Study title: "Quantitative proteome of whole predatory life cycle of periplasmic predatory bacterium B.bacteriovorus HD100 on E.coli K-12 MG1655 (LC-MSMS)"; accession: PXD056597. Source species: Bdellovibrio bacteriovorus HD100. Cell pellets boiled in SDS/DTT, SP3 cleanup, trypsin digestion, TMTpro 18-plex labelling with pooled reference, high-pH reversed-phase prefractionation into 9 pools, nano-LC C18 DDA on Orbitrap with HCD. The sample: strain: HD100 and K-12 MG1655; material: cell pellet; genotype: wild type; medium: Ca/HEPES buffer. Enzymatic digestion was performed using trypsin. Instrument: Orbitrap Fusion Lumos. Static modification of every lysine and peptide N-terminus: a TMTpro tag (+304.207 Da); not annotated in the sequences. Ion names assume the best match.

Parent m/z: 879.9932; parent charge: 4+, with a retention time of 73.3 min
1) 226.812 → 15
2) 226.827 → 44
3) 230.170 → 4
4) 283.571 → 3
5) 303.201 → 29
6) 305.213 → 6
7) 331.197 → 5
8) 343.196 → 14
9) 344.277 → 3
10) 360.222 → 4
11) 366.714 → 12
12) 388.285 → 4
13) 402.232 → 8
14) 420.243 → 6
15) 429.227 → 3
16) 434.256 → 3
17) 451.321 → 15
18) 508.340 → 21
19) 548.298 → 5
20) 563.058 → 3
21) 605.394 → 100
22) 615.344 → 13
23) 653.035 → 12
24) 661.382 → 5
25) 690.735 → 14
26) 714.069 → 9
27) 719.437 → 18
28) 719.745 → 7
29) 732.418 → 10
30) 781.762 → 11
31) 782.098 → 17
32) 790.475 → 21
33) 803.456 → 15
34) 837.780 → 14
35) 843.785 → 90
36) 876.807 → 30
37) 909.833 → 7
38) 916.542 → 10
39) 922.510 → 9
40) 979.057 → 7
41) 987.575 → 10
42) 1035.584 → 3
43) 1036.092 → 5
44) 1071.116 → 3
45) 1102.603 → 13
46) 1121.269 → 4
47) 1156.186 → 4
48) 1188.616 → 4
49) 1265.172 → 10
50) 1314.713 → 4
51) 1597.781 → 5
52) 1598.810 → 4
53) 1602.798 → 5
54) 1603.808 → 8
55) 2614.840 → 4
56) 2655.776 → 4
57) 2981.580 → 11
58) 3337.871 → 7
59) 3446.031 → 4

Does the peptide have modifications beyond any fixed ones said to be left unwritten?
No.

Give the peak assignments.
y1 451.321, y2 508.340, y3 605.394, y3++ 303.201, y4 719.437, y4++ 360.222, y5 790.475, b1 420.243, b2 548.298, b3 661.382, b4 732.418, b5 803.456, b6 916.542, b7 987.575, b8 1102.603, b12++ 922.510, b12+++ 615.344, b13++ 979.057, b13+++ 653.035, b14++ 1035.584, b14+++ 690.735, b15+++ 719.745, b17+++ 781.762, b19++ 1265.172, b19+++ 843.785, b20++ 1314.713, b20+++ 876.807, b21+++ 909.833, cleaved tag 305.213, b17+++ 13C 782.098, b14++ 13C 1036.092

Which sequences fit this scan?
DQLAAIADGHKDILSADADVVANPGK
Reliability: 0.99
Runners-up: n/a

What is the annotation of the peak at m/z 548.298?
At m/z 548.298: b2, corresponding to the first 2 residues (DQ), charge 1+.

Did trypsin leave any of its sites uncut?
n = 1; after K11.

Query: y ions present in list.
y1, y2, y3, y4 and y5.